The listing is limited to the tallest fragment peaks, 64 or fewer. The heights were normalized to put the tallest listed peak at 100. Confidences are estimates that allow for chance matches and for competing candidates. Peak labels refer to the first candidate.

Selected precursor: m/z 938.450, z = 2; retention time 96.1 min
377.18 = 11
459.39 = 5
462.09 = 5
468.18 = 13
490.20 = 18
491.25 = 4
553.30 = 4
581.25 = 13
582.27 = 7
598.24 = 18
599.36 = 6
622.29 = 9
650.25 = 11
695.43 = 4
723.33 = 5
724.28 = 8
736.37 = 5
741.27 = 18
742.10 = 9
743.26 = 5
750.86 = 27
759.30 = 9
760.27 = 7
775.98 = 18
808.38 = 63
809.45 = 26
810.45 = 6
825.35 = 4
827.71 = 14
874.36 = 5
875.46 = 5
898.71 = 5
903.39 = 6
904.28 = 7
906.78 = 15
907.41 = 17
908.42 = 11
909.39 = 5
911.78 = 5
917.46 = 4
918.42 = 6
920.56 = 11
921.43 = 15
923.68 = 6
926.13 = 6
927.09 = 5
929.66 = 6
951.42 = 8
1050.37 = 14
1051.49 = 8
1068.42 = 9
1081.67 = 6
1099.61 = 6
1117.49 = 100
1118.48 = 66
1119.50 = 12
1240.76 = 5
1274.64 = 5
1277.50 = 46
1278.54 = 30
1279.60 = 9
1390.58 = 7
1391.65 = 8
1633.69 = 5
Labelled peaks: nothing assigned
Best candidate: unknown

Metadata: The origin of the sample is Magallana gigas. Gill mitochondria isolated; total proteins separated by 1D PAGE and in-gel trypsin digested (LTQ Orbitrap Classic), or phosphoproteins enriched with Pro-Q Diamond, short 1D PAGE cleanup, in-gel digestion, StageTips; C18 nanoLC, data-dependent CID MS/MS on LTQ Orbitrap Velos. Experimental condition: material: gill mitochondria; extract: phosphoprotein-enriched mitochondrial proteins. The proteins had been digested by trypsin. The fragmentation method was CID. Fragment masses are of low resolution, good to about 0.5 m/z.